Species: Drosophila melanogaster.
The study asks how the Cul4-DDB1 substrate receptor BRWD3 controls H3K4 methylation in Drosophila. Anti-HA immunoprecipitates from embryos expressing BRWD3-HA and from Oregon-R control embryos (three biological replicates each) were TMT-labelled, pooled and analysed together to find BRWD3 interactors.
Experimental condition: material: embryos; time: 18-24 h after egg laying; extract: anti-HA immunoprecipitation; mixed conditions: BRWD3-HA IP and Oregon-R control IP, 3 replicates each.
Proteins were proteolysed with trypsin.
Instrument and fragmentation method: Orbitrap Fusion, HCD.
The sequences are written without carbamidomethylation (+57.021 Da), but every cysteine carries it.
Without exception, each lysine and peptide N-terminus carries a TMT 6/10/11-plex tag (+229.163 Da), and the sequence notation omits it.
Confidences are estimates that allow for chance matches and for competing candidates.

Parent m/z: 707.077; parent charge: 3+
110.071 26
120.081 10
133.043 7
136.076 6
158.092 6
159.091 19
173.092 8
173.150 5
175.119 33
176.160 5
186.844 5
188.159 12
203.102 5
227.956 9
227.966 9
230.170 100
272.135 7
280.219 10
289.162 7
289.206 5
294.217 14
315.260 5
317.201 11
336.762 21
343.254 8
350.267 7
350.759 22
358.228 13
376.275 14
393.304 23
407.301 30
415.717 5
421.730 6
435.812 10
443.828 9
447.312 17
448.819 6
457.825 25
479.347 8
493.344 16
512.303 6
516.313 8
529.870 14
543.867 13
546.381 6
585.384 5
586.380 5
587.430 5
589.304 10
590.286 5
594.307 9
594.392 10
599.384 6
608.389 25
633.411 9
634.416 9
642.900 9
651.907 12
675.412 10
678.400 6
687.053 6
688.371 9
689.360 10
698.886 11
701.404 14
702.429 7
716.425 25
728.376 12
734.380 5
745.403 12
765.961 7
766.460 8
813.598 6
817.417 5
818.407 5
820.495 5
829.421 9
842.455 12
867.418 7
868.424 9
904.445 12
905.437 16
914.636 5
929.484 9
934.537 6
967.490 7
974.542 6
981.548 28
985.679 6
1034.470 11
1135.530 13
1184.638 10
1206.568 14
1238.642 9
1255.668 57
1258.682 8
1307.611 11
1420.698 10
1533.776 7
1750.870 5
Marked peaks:
175.119: y1 +R
289.162: y2 +N
589.304: y5 +ATQ
688.371: y6 +V
817.417: y7 +E
904.445: y8 +S
587.430: b1 +K
294.217: b1(2+)
350.759: b2(2+) +L
813.598: b3 +L
407.301: b3(2+)
914.636: b4 +T
457.825: b4(2+)
985.679: b5 +A
493.344: b5(2+)
543.867: b6(2+) +T
608.389: b7(2+) +E
651.907: b8(2+) +S
716.425: b9(2+) +E
765.961: b10(2+) +V
158.092: y1-NH3
272.135: y2-NH3
448.819: b4-H2O(2+)
599.384: b7-H2O(2+)
642.900: b8-H2O(2+)
701.404: precursor-NH3(3+)
230.170: tag ion
766.460: b10(2+) 13C
Putative peptide: KLLTATESEVATQNR
Confidence: very high
Formula: C85[13C]8H161N23[15N]2O30
Backbone bonds with an ion: 12 of 14
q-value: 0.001
Protein: Tropomyosin-2 (Tm2, P09491)
Position in protein: 76-90
Protein's organism: Drosophila melanogaster
Order taken from the database: A11-Q13